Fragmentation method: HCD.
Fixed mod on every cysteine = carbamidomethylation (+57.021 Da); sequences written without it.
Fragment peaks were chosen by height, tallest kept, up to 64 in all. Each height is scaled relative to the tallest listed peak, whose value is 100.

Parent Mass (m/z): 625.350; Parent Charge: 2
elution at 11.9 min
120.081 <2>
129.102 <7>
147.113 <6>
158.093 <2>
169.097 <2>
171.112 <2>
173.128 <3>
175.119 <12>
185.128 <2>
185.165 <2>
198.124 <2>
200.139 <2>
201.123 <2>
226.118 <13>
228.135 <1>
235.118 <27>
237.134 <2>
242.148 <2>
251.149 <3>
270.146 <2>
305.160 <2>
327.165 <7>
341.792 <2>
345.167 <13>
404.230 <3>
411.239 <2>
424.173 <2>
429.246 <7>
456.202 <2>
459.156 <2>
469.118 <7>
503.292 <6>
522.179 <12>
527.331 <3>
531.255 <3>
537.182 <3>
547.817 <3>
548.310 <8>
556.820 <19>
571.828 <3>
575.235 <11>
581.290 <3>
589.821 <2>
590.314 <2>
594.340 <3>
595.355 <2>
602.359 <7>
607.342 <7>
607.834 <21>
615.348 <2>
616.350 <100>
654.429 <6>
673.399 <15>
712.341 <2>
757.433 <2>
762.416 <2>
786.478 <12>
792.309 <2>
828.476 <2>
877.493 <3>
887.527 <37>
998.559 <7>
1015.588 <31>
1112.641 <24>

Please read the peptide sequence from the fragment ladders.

The precursor sits at m/z 625.350 with charge 2+, so the neutral mass is 1248.685 Da.

y ions in order from the C-terminus, measured from water plus a proton (19.018):
y1 175.119: +156.101 = R
y3 404.230: +229.111 = a mass that would fit Q + T
y4 503.292: +99.062 = V
y5 602.359: +99.067 = V
y6 673.399: +71.040 = A
y7 786.478: +113.079 = L/I
y8 887.527: +101.049 = T
y9 1015.588: +128.061 = Q
y10 1112.641: +97.053 = P
Remaining mass between the last y ion and MH+: 137.05 = H

Reading, N- to C-terminus: HPQTLAVV{229.111}R (unresolved stretches are given as masses). Each L may be isoleucine.

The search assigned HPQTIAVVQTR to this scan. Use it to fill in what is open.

QT accounts for the 229.111 gap (calc. 229.106).
Whole peptide: calculated 1248.694 Da, measured 1248.685.

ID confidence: 99%
Peak labels: y1 = 175.119 | y3 = 404.230 | y4 = 503.292 | y5 = 602.359 | y6 = 673.399 | y7 = 786.478 | y8 = 887.527 | y9 = 1015.588 | y10 = 1112.641 | y10^2+ = 556.820 | b2 = 235.118 | y1-NH3 = 158.093 | y9-NH3 = 998.559 | y10-H2O^2+ = 547.817 | y10-NH3^2+ = 548.310 | b3-H2O = 345.167 | b8-H2O = 828.476 | precursor-H2O^2+ = 616.350 | int AV = 171.112 | int IA = 185.128 | int PQ-CO = 198.124 | int VQ-CO = 200.139 | int PQ = 226.118 | int VQ = 228.135 | int PQT = 327.165